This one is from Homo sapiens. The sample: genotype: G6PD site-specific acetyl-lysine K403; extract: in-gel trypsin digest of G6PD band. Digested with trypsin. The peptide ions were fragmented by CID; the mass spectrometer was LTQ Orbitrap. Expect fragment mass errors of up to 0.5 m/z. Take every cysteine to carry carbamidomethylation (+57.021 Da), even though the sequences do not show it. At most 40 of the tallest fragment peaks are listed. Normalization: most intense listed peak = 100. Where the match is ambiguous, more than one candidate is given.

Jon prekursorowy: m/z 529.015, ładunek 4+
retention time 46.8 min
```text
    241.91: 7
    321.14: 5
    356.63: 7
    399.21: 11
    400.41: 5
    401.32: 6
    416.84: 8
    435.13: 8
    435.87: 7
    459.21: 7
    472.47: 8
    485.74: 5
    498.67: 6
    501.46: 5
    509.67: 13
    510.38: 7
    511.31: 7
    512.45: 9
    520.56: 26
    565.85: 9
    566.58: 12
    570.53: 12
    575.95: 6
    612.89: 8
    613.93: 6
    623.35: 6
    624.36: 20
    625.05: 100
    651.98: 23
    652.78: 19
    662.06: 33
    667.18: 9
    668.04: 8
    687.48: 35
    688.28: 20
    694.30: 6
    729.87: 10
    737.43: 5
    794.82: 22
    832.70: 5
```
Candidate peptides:
1. LQFHDVAGDIFHQQCK[Methyl]R - 80%
2. LQFHDVAGDIFHQQCKR[Methyl] - 5%
Protein's organism: Homo sapiens; Measured neutral mass: 2112.031 Da
Explained peaks (best match): 321.14 [b5++], 435.87 [y6++], 459.21 [y3-H2O], 565.85 [y8++], 624.36 [b5-NH3], 625.05 [y15+++], 651.98 [y10++], 687.48 [y11++], 794.82 [y13++]